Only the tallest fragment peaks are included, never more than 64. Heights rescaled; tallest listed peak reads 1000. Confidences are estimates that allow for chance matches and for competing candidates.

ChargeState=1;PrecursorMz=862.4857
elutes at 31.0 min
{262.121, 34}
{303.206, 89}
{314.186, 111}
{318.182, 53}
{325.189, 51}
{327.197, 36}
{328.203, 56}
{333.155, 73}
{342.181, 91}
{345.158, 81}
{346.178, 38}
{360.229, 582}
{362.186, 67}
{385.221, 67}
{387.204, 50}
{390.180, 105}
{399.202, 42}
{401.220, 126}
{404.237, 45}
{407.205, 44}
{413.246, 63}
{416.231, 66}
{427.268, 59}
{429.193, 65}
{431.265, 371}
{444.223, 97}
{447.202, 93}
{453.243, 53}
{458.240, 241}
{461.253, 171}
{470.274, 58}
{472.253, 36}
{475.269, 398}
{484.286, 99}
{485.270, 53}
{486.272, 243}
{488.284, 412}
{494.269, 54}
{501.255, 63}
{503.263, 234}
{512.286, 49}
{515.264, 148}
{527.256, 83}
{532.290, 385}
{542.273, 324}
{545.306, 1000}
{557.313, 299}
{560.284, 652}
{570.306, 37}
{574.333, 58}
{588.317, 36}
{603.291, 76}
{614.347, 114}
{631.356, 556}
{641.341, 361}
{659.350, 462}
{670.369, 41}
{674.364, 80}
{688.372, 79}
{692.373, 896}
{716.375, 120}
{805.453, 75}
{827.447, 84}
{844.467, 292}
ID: GLFGGAGVGK
Conf.: 99%
Modified residues: none | Chemical formula: C39H63N11O11 | Calculated monoisotopic mass: 861.4709 Da | Explained intensity: 67% | Backbone bonds with an ion: 9 of 9 | From protein: ATP synthase F(1) complex subunit beta, mitochondrial (ATP5F1B, P06576) | Position in protein: 203-212 | Organism: Homo sapiens | Order not fixed by the main ion series: none
Ions assigned: 262.12 [int(FGG)], 303.21 [y3], 318.18 [b3], 333.16 [int(FGGA)], 360.23 [y4], 431.27 [y5], 475.27 [a6], 488.28 [y6], 503.26 [b6], 532.29 [a7], 542.27 [b7-H2O], 545.31 [y7], 560.28 [b7], 631.36 [a8], 641.34 [b8-H2O], 659.35 [b8], 688.37 [a9], 692.37 [y8], 716.38 [b9], 805.45 [y9], 844.47 [parent-H2O]

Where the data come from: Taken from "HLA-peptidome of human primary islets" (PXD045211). The analysed material came from Homo sapiens. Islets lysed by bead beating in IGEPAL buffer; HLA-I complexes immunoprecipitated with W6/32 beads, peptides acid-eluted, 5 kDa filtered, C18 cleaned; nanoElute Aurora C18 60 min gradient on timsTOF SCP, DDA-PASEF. No protease was used to prepare these peptides. For these measurements the instrument was timsTOF SCP.